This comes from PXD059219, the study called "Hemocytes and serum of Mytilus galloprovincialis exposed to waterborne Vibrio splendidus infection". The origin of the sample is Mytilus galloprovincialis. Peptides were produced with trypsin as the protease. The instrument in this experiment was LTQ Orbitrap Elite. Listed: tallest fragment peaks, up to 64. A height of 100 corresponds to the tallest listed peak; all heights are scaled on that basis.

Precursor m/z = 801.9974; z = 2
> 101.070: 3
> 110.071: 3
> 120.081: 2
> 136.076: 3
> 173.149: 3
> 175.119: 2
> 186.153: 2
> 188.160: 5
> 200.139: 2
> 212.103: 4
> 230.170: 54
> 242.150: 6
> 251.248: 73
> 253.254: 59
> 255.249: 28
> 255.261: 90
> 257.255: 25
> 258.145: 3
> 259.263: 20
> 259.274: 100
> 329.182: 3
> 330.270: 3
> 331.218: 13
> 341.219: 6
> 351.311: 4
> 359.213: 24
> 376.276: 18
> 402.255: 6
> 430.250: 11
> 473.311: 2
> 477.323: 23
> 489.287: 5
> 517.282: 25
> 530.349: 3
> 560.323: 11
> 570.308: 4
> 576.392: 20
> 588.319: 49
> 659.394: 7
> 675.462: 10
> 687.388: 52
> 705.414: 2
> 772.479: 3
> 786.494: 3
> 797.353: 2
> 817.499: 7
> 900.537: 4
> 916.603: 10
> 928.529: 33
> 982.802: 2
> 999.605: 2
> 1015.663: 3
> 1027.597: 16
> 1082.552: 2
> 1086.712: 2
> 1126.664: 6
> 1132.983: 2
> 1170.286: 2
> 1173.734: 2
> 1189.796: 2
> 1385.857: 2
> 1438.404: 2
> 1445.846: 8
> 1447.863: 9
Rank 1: [TMT6plex]-EASAVLQVVTK[TMT6plex]
Est. probability: 99%
Not ruled out: none in contention
PTMs: a TMT 6/10/11-plex tag on the N-terminus and a TMT 6/10/11-plex tag on K11
Formula: C66[13C]8H129N15[15N]2O21
Error: +2.8 ppm
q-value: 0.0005
From protein: Ribosomal protein S6 kinase (MGAL_10B027742, A0A8B6C8G8)
Organism: Mytilus galloprovincialis
Precursor neutral mass: 1601.980 Da
Assignments:
mz,ion
376.276,y1
477.323,y2
576.392,y3
675.462,y4
916.603,y6
1015.663,y7
1086.712,y8
1173.734,y9
359.213,b1
430.250,b2
517.282,b3
588.319,b4
687.388,b5
928.529,b7
1027.597,b8
1126.664,b9
786.494,y5-NH3
570.308,b4-H2O
331.218,a1
402.255,a2
489.287,a3
560.323,a4
659.394,a5
900.537,a7
999.605,a8
258.145,SAV internal
329.182,ASAV internal
341.219,VLQ internal
101.070,Imm-Q
230.170,tag ion